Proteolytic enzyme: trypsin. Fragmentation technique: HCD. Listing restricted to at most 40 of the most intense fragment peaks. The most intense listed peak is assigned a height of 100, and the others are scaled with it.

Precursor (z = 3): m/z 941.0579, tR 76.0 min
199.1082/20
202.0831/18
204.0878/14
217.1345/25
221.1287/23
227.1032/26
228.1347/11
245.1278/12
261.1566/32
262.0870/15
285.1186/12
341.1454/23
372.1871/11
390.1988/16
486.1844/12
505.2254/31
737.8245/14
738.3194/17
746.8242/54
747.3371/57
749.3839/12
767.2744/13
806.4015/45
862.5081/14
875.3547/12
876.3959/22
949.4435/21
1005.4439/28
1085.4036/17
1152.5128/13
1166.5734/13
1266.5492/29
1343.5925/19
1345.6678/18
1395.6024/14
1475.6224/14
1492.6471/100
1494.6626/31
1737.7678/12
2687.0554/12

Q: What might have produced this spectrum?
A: NSTC(cam)YSAWDPFPENFEEELDENK
Estimated confidence: firm, 99%

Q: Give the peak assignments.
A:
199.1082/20 int PE-CO
202.0831/18 b2
204.0878/14 n/a
217.1345/25 int PF-CO
221.1287/23 n/a
227.1032/26 int PE
228.1347/11 n/a
245.1278/12 int PF
261.1566/32 y2
262.0870/15 int TC(cam)
285.1186/12 b3-H2O
341.1454/23 int PEN
372.1871/11 y3-H2O
390.1988/16 y3
486.1844/12 n/a
505.2254/31 y4
737.8245/14 y12-H2O++
738.3194/17 y12-NH3++
746.8242/54 y12++
747.3371/57 n/a
749.3839/12 n/a
767.2744/13 b7-NH3
806.4015/45 n/a
862.5081/14 n/a
875.3547/12 n/a
876.3959/22 y7
949.4435/21 n/a
1005.4439/28 y8
1085.4036/17 b9
1152.5128/13 y9
1166.5734/13 n/a
1266.5492/29 y10
1343.5925/19 n/a
1345.6678/18 n/a
1395.6024/14 y11
1475.6224/14 y12-NH3
1492.6471/100 y12
1494.6626/31 n/a
1737.7678/12 n/a
2687.0554/12 n/a